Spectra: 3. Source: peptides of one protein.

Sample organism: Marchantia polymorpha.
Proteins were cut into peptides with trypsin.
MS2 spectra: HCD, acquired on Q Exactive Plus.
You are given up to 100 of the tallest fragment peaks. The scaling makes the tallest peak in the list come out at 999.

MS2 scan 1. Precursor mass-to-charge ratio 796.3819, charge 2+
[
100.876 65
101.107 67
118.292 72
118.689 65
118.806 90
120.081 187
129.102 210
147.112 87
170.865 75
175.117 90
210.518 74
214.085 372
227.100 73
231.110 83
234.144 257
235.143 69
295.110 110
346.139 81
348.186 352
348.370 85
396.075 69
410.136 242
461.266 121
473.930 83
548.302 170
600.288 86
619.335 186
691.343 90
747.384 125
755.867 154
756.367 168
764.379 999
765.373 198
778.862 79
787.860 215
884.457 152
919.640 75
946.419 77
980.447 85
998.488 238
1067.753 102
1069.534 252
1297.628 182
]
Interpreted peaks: 147.112 y1+, 234.144 y2+, 348.186 y3+, 461.266 y4+, 548.302 y5+, 619.335 y6+, 884.457 y8+, 998.488 y9+, 1069.534 y10+, 295.110 b2+, 410.136 b3+, 129.102 y1-H2O+, 231.110 b2-CH4SO+, 346.139 b3-CH4SO+, 764.379 precursor-CH4SO++, 787.860 precursor-NH3++, 101.107 imm. K, 120.081 imm. F
Ranking:
1) FM[+15.9949]DLANHQASLNSK (99%)

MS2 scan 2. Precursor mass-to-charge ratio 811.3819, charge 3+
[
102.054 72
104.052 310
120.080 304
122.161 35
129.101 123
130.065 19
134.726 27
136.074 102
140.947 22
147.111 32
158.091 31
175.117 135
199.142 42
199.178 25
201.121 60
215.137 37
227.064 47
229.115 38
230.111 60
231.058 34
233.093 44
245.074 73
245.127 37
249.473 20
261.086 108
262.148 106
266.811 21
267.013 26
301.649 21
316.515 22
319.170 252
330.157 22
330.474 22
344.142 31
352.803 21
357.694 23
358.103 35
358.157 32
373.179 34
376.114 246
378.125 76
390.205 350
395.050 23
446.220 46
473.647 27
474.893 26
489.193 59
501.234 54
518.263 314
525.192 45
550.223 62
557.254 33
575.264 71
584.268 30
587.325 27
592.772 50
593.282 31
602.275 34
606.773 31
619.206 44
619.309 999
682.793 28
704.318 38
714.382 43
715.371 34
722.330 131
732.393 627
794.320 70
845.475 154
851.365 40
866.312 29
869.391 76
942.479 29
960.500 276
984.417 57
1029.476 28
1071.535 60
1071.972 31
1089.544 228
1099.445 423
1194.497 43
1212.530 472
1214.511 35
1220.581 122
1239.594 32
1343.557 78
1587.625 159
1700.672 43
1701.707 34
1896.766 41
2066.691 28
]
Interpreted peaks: 175.117 y1+, 262.148 y2+, 319.170 y3+, 390.205 y4+, 518.263 y5+, 619.309 y6+, 732.393 y7+, 845.475 y8+, 960.500 y9+, 1089.544 y10+, 1220.581 y11+, 446.220 b4+, 575.264 b5+, 722.330 b6+, 869.391 b7+, 984.417 b8+, 1099.445 b9+, 550.223 b9++, 1212.530 b10+, 606.773 b10++, 1343.557 b11+, 1587.625 b13+, 794.320 b13++, 158.091 y1-NH3+, 373.179 y4-NH3+, 501.234 y5-NH3+, 301.649 y6-NH3++, 714.382 y7-H2O+, 715.371 y7-NH3+, 357.694 y7-H2O++, 1071.535 y10-H2O+, 557.254 b5-H2O+, 704.318 b6-H2O+, 201.121 int DI-CO, 215.137 int LT, 227.064 int DE-H2O, 229.115 int DI, 230.111 int TQ, 231.058 int DD, 233.093 int ME-CO, 245.074 int DE, 245.127 int IM, 261.086 int ME, 344.142 int DDI, 358.103 int MED-H2O, 358.157 int EDL, 376.114 int MED, 378.125 int FDD, 489.193 int DIME, 525.192 int FFDD, 102.054 imm. E, 104.052 imm. M, 120.080 imm. F
Ranking:
1) KTTDEFFDDIMEDLLTQAGSR (99%)

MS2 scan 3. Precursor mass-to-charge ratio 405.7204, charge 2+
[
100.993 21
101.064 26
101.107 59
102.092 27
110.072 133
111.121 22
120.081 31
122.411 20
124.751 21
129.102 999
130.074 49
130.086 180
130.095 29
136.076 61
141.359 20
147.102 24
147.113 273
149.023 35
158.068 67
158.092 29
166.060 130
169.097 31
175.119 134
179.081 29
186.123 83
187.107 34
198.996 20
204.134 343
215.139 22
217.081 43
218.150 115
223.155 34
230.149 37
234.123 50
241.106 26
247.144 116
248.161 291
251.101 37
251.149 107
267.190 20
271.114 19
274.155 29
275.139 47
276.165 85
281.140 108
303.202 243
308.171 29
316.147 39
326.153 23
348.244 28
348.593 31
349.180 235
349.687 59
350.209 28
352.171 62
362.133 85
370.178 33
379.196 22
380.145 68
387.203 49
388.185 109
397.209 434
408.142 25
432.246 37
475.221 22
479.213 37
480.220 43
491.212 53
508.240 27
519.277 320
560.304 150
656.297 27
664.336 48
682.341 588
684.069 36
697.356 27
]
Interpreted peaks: 147.113 y1+, 204.134 y2+, 303.202 y3+, 432.246 y4+, 519.277 y5+, 682.341 y6+, 379.196 b3+, 508.240 b4+, 664.336 b6+, 129.102 y1-H2O+, 130.086 y1-NH3+, 186.123 y2-H2O+, 187.107 y2-NH3+, 274.155 b2-H2O+, 275.139 b2-NH3+, 491.212 b4-NH3+, 101.107 a1+, 397.209 precursor-NH3++, 362.133 int YSE-H2O, 380.145 int YSE, 479.213 int YSEV, 136.076 imm. Y
Ranking:
1) KYSEVGK (99%)

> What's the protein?
Uncharacterized protein (AXG93_1881s1240, A0A176W5B2).